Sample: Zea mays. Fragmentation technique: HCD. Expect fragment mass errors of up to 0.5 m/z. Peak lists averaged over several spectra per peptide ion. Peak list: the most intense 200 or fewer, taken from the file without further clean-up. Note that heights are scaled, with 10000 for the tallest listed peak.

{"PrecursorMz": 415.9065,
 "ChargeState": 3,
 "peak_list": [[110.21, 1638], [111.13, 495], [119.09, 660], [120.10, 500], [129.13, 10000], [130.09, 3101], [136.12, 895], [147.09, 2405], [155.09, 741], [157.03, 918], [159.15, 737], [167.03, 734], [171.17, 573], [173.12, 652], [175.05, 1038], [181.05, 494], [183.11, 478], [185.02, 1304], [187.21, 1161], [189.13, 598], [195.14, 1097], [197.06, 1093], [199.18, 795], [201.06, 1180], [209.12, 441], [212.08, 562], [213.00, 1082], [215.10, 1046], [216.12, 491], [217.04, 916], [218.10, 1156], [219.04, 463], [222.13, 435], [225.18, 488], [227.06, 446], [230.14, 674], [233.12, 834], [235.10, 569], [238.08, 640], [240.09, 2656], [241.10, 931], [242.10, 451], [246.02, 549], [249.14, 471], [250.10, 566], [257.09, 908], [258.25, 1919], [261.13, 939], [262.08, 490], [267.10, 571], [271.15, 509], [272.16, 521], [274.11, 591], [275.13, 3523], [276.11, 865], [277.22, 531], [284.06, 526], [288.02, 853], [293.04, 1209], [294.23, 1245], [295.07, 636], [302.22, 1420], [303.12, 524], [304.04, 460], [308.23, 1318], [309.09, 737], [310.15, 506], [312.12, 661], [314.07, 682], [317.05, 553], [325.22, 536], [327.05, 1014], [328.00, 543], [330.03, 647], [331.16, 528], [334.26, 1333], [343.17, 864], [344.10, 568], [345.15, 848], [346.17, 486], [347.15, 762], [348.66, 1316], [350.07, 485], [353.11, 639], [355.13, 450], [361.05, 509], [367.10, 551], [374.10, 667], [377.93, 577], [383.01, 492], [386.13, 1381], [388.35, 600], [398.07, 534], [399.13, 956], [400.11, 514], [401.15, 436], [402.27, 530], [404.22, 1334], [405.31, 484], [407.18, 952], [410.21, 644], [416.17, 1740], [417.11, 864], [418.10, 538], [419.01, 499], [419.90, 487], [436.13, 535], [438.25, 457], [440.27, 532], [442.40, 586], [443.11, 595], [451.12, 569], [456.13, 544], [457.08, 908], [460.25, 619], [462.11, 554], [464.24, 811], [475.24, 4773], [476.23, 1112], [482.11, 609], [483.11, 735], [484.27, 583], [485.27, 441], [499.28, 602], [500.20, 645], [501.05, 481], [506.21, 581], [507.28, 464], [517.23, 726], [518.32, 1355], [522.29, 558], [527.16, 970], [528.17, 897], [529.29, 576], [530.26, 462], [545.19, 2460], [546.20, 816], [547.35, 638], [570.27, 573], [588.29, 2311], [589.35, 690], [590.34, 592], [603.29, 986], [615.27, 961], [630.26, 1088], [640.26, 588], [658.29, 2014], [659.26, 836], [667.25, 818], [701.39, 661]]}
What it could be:
#1 KSEAELLAEKK (secure, 98%)
PTMs: none | Matched intensity: 27% | Backbone bonds with an ion: 7 of 10 | From protein: Malate dehydrogenase [NADP], chloroplastic (P15719) | Location: 397-407 | Taxon: Zea mays | Residues whose order the peaks leave open: K1-E3, A4-E5
Matched peaks:
- 147.09: y1
- 275.13: y2
- 404.22: y3
- 475.24: y4
- 588.29: y5
- 701.39: y6
- 345.15: b3
- 545.19: b5
- 658.29: b6
- 129.13: y1-18
- 399.13: b4-17
- 527.16: b5-18
- 386.13: b7^2 or y3-18
- 405.31: y3 iso1
- 476.23: y4 iso1
- 546.20: b5 iso1
- 589.35: y5 iso1
- 659.26: b6 iso1